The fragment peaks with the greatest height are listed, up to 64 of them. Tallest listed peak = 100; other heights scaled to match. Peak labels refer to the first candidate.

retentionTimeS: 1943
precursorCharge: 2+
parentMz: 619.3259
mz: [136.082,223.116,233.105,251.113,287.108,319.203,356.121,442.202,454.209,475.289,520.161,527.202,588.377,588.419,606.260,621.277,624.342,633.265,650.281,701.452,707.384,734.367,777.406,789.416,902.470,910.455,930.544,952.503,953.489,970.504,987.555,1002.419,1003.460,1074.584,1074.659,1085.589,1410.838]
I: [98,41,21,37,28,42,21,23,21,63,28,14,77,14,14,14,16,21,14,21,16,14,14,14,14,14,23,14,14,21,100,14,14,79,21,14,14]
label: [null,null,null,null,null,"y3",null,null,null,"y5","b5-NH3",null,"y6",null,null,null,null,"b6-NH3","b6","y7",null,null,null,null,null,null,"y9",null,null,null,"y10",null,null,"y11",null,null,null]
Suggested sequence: YSGNDILGVTAK
Confidence in the match: 99%
Elemental formula: C54H88N14O19 | Calculated mass: 1236.6350 Da | Error: +1.8 ppm | Matched intensity: 45% | Bonds covered: 7 of 11 | Stretches of unproven order: N4-D5, G8-V9, T10-K12

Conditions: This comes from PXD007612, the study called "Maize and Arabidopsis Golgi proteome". Species listed for the study: Arabidopsis thaliana and Zea mays. The proteins had been digested by trypsin. Measured on TripleTOF 5600.